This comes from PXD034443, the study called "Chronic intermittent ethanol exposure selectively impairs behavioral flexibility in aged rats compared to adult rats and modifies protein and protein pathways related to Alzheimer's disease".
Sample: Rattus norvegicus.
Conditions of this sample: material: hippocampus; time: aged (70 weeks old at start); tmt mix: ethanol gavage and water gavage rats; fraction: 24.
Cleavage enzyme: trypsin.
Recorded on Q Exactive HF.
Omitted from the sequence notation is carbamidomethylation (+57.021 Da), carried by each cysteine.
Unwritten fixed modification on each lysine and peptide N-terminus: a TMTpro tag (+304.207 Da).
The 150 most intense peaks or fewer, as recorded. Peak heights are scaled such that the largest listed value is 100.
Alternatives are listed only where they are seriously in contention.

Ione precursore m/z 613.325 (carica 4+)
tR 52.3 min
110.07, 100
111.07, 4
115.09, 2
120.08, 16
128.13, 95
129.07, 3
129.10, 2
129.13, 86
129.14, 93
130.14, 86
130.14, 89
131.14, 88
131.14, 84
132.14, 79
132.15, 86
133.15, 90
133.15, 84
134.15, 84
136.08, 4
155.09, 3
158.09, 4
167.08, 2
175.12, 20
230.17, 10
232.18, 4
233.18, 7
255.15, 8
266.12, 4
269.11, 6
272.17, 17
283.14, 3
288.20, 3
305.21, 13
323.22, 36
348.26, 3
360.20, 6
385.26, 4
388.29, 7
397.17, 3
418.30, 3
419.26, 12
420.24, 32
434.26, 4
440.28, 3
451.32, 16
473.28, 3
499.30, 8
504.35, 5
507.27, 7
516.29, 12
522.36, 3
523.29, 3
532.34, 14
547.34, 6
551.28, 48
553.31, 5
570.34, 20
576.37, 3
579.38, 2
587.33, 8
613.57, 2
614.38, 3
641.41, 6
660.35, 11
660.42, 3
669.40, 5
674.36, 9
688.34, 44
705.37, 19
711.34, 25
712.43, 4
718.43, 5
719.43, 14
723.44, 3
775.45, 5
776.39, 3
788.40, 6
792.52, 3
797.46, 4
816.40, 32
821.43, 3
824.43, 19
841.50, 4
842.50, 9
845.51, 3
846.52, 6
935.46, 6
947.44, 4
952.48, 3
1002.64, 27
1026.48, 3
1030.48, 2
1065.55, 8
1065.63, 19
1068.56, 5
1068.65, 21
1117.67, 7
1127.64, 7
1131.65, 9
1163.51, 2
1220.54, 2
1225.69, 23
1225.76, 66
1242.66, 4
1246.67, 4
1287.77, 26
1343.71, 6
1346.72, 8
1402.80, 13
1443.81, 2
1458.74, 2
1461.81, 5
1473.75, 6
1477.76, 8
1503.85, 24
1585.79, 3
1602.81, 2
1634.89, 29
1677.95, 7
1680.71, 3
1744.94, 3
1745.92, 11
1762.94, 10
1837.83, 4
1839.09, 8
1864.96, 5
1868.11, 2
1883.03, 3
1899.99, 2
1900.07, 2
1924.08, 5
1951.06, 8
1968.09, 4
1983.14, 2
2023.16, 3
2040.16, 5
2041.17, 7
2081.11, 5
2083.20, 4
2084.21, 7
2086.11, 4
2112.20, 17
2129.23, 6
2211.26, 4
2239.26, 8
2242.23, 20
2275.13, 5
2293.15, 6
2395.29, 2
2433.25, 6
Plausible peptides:
1. N(+0.98)MHQMTDGLDKPGQIR (very high, 99%)
PTMs: deamidation on N1; Chemical formula: C91[13C]14H174N26[15N]4O32S2; Calculated mass: 2449.2703 Da; Explained intensity: 66%; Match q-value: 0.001; Protein's organism: Rattus norvegicus; Measured neutral mass: 2449.271 Da
Annotated peaks:
  110.07 Imm-H
  111.07 Imm-H 13C
  128.13 tag reporter
  129.13 tag reporter
  129.14 tag reporter
  130.14 tag reporter
  130.14 tag reporter
  131.14 tag reporter
  131.14 tag reporter
  132.14 tag reporter
  132.15 tag reporter
  133.15 tag reporter
  133.15 tag reporter
  134.15 tag reporter
  158.09 y1-NH3
  175.12 y1
  283.14 int PGQ
  288.20 y2
  305.21 intact tag
  397.17 int MHQ
  420.24 b1
  473.28 y4
  523.29 a2
  551.28 b2
  553.31 y5-NH3
  570.34 y5
  660.35 a3
  688.34 b3
  788.40 a4
  816.40 b4
  947.44 b5
  1002.64 y6
  1030.48 b6-H2O
  1117.67 y7
  1163.51 b7
  1220.54 b8
  1287.77 y9
  1402.80 y10
  1503.85 y11
  1634.89 y12
  1744.94 y13-H2O
  1745.92 y13-NH3
  1762.94 y13
  1899.99 y14